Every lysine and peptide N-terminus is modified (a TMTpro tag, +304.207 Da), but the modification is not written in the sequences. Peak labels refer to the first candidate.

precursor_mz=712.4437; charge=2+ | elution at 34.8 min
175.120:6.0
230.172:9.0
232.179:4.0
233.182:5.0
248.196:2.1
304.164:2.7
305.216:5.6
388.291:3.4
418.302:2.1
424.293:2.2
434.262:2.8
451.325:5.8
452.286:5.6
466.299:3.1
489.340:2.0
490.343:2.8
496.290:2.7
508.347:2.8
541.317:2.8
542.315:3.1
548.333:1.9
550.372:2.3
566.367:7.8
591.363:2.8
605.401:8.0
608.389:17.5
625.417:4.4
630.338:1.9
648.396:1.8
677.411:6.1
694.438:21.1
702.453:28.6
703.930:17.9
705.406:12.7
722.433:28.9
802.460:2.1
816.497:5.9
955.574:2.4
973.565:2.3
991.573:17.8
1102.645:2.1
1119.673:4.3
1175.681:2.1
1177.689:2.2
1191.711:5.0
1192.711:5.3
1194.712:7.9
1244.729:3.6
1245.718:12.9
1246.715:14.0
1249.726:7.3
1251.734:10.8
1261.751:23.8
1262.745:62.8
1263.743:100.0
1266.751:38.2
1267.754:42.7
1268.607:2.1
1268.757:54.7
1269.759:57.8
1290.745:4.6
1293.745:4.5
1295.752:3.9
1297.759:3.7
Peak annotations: y1 +K (451.325), y2 +G (508.347), y3 +P (605.401), y4 +P (702.453), y5 +N (816.497), b1 +F (452.286), b2 +R (608.389), b3 +N (722.433), b6 +PPG (973.565), y6-NH3 (955.574), b2-NH3 (591.363), b3-NH3 (705.406), b4-NH3 (802.460), a1 (424.293), a3 (694.438), parent-NH3++ (703.930), whole tag (305.216)
Match: FRNPPGK [99%]
PTMs: only the fixed ones | Formula: C53[13C]14H108N14[15N]4O15 | Monoisotopic mass: 1422.8593 Da | Precursor error: +9.5 ppm | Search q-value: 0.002 | Source protein: Cell cycle control protein 50A (Tmem30a, Q8VEK0) | Residues: 216-222 | Species: Mus musculus

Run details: The analysed material came from Mus musculus. Recorded for this sample: run type: fraction series; material: neocortex; fraction: basic pH fraction 20. The enzyme used for digestion was trypsin. MS/MS on Orbitrap Exploris 480, fragmentation by HCD.